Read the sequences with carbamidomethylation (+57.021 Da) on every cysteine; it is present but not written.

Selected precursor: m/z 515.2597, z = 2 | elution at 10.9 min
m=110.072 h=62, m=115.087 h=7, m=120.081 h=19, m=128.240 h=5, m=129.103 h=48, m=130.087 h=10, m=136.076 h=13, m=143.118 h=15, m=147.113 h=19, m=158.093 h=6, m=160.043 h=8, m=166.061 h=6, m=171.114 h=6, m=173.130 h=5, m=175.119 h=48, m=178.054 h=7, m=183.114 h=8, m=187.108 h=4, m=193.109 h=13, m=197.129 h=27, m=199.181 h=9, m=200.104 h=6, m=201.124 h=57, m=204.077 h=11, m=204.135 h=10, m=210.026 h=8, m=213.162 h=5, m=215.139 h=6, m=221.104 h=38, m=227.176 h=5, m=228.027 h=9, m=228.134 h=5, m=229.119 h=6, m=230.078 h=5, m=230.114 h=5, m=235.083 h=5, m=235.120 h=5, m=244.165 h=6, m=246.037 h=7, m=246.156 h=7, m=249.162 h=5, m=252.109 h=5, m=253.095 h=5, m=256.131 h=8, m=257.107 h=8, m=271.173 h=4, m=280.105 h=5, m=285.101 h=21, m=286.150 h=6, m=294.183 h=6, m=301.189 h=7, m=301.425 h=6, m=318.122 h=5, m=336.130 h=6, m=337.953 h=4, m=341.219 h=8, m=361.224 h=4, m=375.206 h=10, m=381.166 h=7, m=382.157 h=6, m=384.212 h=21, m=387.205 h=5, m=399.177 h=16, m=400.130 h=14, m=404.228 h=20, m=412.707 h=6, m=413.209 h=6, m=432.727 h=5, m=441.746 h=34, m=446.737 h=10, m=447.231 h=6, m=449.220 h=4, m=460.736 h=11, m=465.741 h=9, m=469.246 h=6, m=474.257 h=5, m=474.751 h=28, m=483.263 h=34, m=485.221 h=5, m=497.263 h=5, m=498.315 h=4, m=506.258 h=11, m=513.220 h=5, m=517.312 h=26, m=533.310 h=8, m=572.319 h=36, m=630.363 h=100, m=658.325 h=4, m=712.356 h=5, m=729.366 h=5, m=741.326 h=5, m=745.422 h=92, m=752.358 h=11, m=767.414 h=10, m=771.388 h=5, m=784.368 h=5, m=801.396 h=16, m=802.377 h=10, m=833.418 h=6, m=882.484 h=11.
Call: M[Oxidation]HDILTQR
Estimated confidence: very high
Calculated mass: 1028.5073 Da; Error: -2.4 ppm; Intensity explained: 35%; Backbone bonds with an ion: 6 of 7; Protein: poly(ADP-ribose) glycohydrolase (pargl, A0A0R4ITH7); Protein positions: 560-567; Taxon: Danio rerio; Measured neutral mass: 1028.505 Da
Labelled peaks: y6 at 745.422, Imm-H at 110.072, y1 at 175.119, b2-CH4SO at 221.104, y7++ at 441.746, p-CH4SO++ at 483.263, y4 at 517.312, b2 at 285.101, y3 at 404.228, b3 at 400.130, p-H2O++ at 506.258, y7 at 882.484, b4++ at 257.107, y1-NH3 at 158.093, y2-NH3 at 286.150, b3-CH4SO at 336.130, b4 at 513.220, y3-NH3 at 387.205, a4 at 485.221, b4-CH4SO at 449.220

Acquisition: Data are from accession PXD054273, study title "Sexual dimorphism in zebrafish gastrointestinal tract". The sample was prepared from Danio rerio. Sample details: material: gastrointestinal tract. Peptides were generated by digestion with trypsin. Measured on Q Exactive HF (HCD).